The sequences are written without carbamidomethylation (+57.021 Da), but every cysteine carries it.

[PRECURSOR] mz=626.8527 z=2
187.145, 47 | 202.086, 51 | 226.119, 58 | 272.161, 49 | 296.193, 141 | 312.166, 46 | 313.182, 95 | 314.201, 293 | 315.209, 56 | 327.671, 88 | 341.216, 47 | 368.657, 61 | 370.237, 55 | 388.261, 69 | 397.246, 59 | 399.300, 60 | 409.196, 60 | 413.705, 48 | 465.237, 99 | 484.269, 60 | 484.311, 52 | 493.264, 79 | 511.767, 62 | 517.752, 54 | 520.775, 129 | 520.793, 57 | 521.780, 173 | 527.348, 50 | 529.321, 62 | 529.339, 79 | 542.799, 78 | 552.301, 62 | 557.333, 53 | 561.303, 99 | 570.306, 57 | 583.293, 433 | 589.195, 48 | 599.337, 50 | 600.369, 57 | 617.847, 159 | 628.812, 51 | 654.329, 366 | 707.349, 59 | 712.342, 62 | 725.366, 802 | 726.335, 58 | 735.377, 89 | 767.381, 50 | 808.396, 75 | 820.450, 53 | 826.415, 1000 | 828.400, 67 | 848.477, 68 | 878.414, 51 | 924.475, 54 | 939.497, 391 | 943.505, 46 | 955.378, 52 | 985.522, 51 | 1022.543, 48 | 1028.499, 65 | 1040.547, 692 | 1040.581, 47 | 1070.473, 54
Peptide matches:
#1 LVTITAAGVDHR (prob. 0.99)
Modifications: none
Error: -2.1 ppm
Matched intensity: 60%
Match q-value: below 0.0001
Taxon: Homo sapiens
Observed mass: 1251.691 Da
Specificity: one end was not made by the enzyme
Residues the ladder does not order: G8-R12
Fragment matches:
187.145, 47 <?> | 202.086, 51 <?> | 226.119, 58 <?> | 272.161, 49 <?> | 296.193, 141 <b3-H2O> | 312.166, 46 <?> | 313.182, 95 <?> | 314.201, 293 <?> | 315.209, 56 <?> | 327.671, 88 <y6 2+> | 341.216, 47 <?> | 368.657, 61 <?> | 370.237, 55 <?> | 388.261, 69 <?> | 397.246, 59 <?> | 399.300, 60 <?> | 409.196, 60 <y3-H2O> | 413.705, 48 <?> | 465.237, 99 <?> | 484.269, 60 <?> | 484.311, 52 <?> | 493.264, 79 <?> | 511.767, 62 <y10-H2O 2+> | 517.752, 54 <?> | 520.775, 129 <y10 2+> | 520.793, 57 <?> | 521.780, 173 <?> | 527.348, 50 <?> | 529.321, 62 <?> | 529.339, 79 <?> | 542.799, 78 <?> | 552.301, 62 <?> | 557.333, 53 <?> | 561.303, 99 <y11-H2O 2+> | 570.306, 57 <y11 2+> | 583.293, 433 <y5> | 589.195, 48 <?> | 599.337, 50 <?> | 600.369, 57 <?> | 617.847, 159 <precursor-H2O 2+> | 628.812, 51 <?> | 654.329, 366 <y6> | 707.349, 59 <y7-H2O> | 712.342, 62 <?> | 725.366, 802 <y7> | 726.335, 58 <?> | 735.377, 89 <?> | 767.381, 50 <?> | 808.396, 75 <y8-H2O> | 820.450, 53 <?> | 826.415, 1000 <y8> | 828.400, 67 <?> | 848.477, 68 <?> | 878.414, 51 <?> | 924.475, 54 <?> | 939.497, 391 <y9> | 943.505, 46 <?> | 955.378, 52 <?> | 985.522, 51 <?> | 1022.543, 48 <y10-H2O> | 1028.499, 65 <?> | 1040.547, 692 <y10> | 1040.581, 47 <?> | 1070.473, 54 <?>

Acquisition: The sample under study is from Homo sapiens. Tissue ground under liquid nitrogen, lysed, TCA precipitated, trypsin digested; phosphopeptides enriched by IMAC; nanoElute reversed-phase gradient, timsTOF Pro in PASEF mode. Sample details: material: esophagogastric junction tissue. For digestion, trypsin was used.